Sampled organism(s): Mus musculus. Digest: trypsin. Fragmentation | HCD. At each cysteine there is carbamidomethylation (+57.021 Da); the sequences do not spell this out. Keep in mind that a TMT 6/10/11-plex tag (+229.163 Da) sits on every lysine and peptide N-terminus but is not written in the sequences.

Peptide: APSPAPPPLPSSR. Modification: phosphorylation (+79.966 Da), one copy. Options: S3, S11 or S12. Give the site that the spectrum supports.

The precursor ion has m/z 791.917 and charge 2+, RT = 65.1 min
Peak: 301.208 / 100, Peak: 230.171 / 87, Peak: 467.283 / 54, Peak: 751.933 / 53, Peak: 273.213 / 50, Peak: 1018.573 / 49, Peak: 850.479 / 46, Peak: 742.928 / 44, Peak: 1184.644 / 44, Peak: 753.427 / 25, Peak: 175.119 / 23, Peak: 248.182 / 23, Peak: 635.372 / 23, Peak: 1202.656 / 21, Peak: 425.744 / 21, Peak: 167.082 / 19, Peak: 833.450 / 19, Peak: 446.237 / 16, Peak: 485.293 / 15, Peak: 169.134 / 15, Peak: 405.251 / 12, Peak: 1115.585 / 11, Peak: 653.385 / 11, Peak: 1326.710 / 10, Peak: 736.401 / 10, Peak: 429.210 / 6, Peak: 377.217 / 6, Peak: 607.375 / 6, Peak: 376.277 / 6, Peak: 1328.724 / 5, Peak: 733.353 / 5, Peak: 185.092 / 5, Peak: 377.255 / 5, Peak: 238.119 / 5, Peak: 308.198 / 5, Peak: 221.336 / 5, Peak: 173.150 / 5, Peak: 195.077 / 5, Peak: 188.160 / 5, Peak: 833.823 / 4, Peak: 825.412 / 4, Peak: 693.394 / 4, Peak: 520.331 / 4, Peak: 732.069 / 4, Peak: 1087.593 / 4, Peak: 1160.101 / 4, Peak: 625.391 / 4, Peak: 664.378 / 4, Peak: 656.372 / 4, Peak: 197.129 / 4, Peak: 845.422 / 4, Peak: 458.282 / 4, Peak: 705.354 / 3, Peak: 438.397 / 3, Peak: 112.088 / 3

The assignment to S3 agrees with y7 at 753.427, y8 at 850.479 and y10 at 1018.573, while the assignment to S11 does not. y7 at 753.427, y8 at 850.479 and y10 at 1018.573: consistent with S3, not with S12. S3 bears the modification, and the peptide is APS[Phospho]PAPPPLPSSR.

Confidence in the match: 99%
Explained peaks:
| m/z | ion |
|---|---|
| 175.119 | y1 |
| 446.237 | y4 |
| 656.372 | y6 |
| 753.427 | y7 |
| 377.217 | y7++ |
| 850.479 | y8 |
| 425.744 | y8++ |
| 1018.573 | y10 |
| 301.208 | b1 |
| 733.353 | b5 |
| 429.210 | y4-NH3 |
| 736.401 | y7-NH3 |
| 833.450 | y8-NH3 |
| 1087.593 | y11-H3PO4 |
| 1184.644 | y12-H3PO4 |
| 467.283 | b3-H3PO4 |
| 635.372 | b5-H3PO4 |
| 273.213 | a1 |
| 705.354 | a5 |
| 742.928 | p-H3PO4++ |
| 167.082 | int(PS-H2O) |
| 185.092 | int(PS) |
| 308.198 | int(PPL) |
| 405.251 | int(PPPL) |
| 112.088 | immonium R-NH3 |
| 230.171 | cleaved tag |